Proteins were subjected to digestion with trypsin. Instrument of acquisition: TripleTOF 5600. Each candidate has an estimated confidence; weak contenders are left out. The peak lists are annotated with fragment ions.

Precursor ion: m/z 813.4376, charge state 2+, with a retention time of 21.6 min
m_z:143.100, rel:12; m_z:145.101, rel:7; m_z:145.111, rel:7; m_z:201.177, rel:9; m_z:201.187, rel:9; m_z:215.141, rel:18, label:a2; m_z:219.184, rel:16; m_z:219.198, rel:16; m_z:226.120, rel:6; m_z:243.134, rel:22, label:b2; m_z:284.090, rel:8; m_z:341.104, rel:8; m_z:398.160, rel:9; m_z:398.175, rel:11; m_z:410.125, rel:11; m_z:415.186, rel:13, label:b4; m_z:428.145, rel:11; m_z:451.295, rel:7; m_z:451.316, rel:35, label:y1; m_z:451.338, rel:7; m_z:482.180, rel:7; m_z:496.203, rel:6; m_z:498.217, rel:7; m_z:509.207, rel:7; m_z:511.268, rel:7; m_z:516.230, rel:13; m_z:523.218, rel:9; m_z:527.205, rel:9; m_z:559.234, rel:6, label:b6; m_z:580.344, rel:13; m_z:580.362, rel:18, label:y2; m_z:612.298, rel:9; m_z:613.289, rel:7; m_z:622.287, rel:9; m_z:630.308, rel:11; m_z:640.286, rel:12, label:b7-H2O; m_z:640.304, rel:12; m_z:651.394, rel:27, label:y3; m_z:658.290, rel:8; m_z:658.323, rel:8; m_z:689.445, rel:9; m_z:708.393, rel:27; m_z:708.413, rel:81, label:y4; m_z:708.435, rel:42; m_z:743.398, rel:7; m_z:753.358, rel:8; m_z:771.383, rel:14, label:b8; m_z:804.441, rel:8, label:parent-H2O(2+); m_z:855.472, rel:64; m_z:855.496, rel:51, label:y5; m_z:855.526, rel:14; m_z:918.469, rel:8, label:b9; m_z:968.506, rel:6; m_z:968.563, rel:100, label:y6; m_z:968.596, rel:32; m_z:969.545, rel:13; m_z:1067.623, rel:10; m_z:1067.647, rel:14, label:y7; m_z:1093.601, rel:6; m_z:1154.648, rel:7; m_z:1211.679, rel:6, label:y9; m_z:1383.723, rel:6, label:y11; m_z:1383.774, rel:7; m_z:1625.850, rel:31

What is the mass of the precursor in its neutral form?
1624.861 Da, which is the difference m/z − 1.00728 multiplied by 2.

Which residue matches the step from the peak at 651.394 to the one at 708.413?
The gap equals 57.019 and corresponds to glycine (G), which has a residue mass of 57.021.

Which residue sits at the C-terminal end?
Lysine, K.

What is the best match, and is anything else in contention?
LEGDGSVLFGAEK(itraq8) (confident, 99%)

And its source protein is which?
Leucine-rich repeat-containing N-terminal plant-type domain-containing protein (Ahy_A03g010484, A0A445DMP6), residues 237 to 249; number of other genes with the same peptide: 4.

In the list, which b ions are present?
b2, b4, b6, b8 and b9.

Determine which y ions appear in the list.
y1, y2, y3, y4, y5, y6, y7, y9 and y11.

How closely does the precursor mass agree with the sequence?
The calculated m/z comes out at 813.4380, for an error of -0.5 ppm.